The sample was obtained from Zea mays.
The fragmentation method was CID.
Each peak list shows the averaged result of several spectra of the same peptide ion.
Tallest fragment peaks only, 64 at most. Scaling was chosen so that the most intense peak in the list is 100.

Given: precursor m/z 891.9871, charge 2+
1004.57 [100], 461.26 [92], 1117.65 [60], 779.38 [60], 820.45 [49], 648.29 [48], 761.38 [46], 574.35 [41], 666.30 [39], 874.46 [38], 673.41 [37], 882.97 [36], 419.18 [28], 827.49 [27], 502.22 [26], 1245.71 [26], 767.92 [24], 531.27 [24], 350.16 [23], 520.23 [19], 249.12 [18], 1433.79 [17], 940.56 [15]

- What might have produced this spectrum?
  #1 TFTSTQLLAM(ox)VLSNLK, probability 0.99

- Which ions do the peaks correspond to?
  1004.57 (y9); 461.26 (y4); 1117.65 (y10); 779.38 (b7); 820.45 (y7); 648.29 (b6-H2O); 761.38 (b7-H2O); 574.35 (y5); 666.30 (b6); 673.41 (y6); 882.97 (parent-H2O^2); 827.49 (y8-CH4SO); 1245.71 (y11); 767.92 (y14^2); 350.16 (b3); 520.23 (b5-H2O); 249.12 (int(FT)); 1433.79 (y13); 940.56 (y9-CH4SO)

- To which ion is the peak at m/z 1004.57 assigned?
  The signal at m/z 1004.57 corresponds to y9, namely the last 9 residues (LAMVLSNLK), charge 1+.

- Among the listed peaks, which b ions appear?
  b3, b6 and b7.

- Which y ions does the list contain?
  y4, y5, y6, y7, y9, y10, y11, y13 and y14.